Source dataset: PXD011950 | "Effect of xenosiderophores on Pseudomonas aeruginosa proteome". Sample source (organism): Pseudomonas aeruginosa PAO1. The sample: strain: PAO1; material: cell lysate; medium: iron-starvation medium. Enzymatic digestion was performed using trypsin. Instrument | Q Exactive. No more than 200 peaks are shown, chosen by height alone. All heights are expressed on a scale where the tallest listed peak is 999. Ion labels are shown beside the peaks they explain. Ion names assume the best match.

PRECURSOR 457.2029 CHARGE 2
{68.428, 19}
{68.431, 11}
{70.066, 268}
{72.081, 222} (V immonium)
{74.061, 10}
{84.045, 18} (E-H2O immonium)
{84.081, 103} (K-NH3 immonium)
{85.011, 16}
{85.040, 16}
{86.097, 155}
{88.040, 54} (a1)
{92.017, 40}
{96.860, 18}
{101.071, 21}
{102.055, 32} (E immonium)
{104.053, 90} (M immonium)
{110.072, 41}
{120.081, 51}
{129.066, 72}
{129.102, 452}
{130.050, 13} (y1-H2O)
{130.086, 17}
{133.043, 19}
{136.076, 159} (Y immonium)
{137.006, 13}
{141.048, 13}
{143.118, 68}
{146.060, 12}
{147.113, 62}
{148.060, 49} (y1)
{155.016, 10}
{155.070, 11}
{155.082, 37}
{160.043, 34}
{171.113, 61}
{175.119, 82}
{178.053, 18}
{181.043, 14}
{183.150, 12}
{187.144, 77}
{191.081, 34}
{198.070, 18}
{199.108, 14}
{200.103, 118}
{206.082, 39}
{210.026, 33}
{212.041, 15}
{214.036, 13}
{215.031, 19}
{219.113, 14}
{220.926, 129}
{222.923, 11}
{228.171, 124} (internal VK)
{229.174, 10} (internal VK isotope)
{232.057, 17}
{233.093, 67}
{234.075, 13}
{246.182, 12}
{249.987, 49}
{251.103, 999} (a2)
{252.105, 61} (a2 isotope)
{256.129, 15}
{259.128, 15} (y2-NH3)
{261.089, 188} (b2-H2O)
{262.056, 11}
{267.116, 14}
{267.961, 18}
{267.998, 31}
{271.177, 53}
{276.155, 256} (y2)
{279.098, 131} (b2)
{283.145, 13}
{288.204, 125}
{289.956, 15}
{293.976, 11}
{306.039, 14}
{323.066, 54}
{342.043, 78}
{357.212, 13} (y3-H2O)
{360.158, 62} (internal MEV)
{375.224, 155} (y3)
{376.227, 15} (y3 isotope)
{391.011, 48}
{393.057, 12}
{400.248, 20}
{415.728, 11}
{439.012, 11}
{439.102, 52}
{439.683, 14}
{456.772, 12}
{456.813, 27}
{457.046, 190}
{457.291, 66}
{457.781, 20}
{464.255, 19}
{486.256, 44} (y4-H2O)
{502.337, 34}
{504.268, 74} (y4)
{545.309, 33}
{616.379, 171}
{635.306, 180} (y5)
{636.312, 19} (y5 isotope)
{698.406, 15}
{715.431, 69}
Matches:
1. DYMEVKE 99%
Calculated mass: 912.3899 Da; Backbone bonds with an ion: 5 of 6; Measured neutral mass: 912.391 Da